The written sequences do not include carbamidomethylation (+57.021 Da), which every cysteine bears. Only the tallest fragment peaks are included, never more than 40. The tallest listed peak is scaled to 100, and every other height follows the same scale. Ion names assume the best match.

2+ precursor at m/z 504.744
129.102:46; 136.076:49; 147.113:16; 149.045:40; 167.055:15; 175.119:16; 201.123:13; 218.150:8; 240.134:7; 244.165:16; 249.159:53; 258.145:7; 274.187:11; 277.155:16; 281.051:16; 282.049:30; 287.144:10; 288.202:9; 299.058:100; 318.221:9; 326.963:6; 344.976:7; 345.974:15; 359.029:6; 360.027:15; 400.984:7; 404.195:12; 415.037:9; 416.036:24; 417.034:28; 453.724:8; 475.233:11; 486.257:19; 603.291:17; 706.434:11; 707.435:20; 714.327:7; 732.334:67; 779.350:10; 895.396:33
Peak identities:
| m/z | ion |
|---|---|
| 129.102 | y1-H2O |
| 136.076 | Imm-Y |
| 147.113 | y1 |
| 244.165 | y2 |
| 249.159 | a2 |
| 277.155 | b2 |
| 404.195 | y3 |
| 475.233 | y4 |
| 603.291 | y5 |
| 714.327 | y6-H2O |
| 732.334 | y6 |
| 895.396 | y7 |
Proposed peptides:
1. LYEQACPK	99%
Monoisotopic mass: 1007.4746 Da; Bond coverage: 7 of 7; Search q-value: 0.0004

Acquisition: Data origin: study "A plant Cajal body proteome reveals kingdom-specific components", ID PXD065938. Sample source (organism): Nicotiana benthamiana. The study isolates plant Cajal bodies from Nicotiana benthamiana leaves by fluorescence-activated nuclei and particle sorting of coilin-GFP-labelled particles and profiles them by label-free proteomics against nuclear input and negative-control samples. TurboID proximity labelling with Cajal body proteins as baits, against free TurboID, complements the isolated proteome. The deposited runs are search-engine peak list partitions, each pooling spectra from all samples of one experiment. Recorded for this sample: material: leaf nuclear fractions and isolated Cajal bodies; extract: fluorescence-activated sorted nuclei and particles, crosslink reversed; method: label-free, Orbitrap Exploris 480, top20 HCD; pooled peak list. The protease here was trypsin. Fragments with a clear isotope pattern were recalculated as singly charged ions.